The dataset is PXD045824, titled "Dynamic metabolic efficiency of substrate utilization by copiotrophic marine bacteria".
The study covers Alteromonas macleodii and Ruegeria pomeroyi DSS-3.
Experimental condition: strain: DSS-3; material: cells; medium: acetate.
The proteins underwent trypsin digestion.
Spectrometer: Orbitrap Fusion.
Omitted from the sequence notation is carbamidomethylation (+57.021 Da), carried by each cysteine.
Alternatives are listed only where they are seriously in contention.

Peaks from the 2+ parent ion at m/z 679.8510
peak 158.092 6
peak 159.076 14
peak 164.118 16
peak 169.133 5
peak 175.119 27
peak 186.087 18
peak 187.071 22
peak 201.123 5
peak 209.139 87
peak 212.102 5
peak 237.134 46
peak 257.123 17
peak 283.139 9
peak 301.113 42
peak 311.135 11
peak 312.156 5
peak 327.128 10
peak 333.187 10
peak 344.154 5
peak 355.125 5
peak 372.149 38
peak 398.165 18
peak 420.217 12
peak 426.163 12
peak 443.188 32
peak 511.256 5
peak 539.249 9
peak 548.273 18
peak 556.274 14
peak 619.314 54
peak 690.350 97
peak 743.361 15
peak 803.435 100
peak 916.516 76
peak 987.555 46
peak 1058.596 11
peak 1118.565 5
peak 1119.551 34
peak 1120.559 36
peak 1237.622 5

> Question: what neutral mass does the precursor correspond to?
The m/z less the proton mass (1.00728), all multiplied by 2, is 1357.687 Da.

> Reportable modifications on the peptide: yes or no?
No, there is none to report.

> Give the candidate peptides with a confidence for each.
- DANAALLAAQSGTR (99%)

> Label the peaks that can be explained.
158.09 [y(1)-NH3]; 159.08 [a(2)]; 175.12 [y(1)]; 186.09 [internal AN]; 187.07 [b(2)]; 257.12 [internal ANA]; 301.11 [b(3)]; 333.19 [y(3)]; 344.15 [a(4)]; 355.13 [b(4)-NH3]; 372.15 [b(4)]; 420.22 [y(4)]; 426.16 [b(5)-NH3]; 443.19 [b(5)]; 539.25 [b(6)-NH3]; 548.27 [y(5)]; 556.27 [b(6)]; 619.31 [y(6)]; 690.35 [y(7)]; 803.44 [y(8)]; 916.52 [y(9)]; 987.56 [y(10)]; 1058.60 [y(11)]

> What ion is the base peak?
m/z: 803.435 | Ion: y(8) | Description: the last 8 residues (LAAQSGTR), charge 1+

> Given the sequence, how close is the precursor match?
Against the calculated m/z of 679.8548, the error is -5.5 ppm.